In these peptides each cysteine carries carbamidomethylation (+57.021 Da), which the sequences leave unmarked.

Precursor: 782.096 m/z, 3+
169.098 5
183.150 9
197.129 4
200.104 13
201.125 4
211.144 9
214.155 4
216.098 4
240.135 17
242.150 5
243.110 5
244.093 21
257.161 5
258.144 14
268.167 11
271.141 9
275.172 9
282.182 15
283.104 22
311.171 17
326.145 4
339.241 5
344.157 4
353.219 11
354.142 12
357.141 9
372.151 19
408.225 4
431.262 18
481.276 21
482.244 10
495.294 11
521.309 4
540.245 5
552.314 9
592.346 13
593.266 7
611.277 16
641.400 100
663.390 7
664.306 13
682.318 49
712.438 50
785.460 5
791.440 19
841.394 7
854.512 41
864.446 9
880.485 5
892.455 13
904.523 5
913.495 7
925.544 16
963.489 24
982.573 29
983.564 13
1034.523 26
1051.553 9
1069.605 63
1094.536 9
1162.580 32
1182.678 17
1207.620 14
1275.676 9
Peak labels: internal-AP 169.098, internal-PI-CO 183.150, internal-AQ 200.104, internal-IS 201.125, internal-PI 211.144, internal-QI-CO 214.155, a3 216.098, internal-APA 240.135, internal-QI 242.150, internal-GGGA 243.110, b3 244.093, y2-H2O 257.161, y2-NH3 258.144, internal-PLG 268.167, internal-AAQ 271.141, y2 275.172, internal-API 282.182, b4-H2O 283.104, internal-APAA 311.171, a5 344.157, internal-AAPI 353.219, b5-H2O 354.142, b5 372.151, internal-PAAAP 408.225, y4 431.262, internal-PIAAQ 481.276, internal-PLGVQ 495.294, internal-PAAAPI 521.309, b7 540.245, b8-H2O 593.266, b8 611.277, y6 641.400, b9-H2O 664.306, b9 682.318, y7 712.438, y9 854.512, b11 892.455, y10 925.544, b12 963.489, y11 982.573, b13 1034.523, y12 1069.605, b14 1162.580, y13 1182.678, b15 1275.676
First choice: EGGGAPAAAPIAAQISGAAAAPLGVQK
ID confidence: almost certain
Elemental formula: C102H170N30O33
Calculated mass: 2343.2547 Da
Share of listed intensity explained: 83%
Bond coverage: 17 of 26
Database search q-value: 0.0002
Observed mass: 2343.266 Da

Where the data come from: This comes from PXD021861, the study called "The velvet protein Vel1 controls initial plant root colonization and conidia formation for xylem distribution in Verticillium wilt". Taxonomy: Verticillium dahliae JR2. Sample details: strain: JR2; material: mycelium; medium: potato dextrose medium; time: 72 h growth; extract: GFP-Trap affinity pull-down. The peptides result from digestion with trypsin. MS/MS acquired on Q Exactive HF. Peaks come from MaxQuant's processed lists, in which most multiply charged fragments are given as 1+.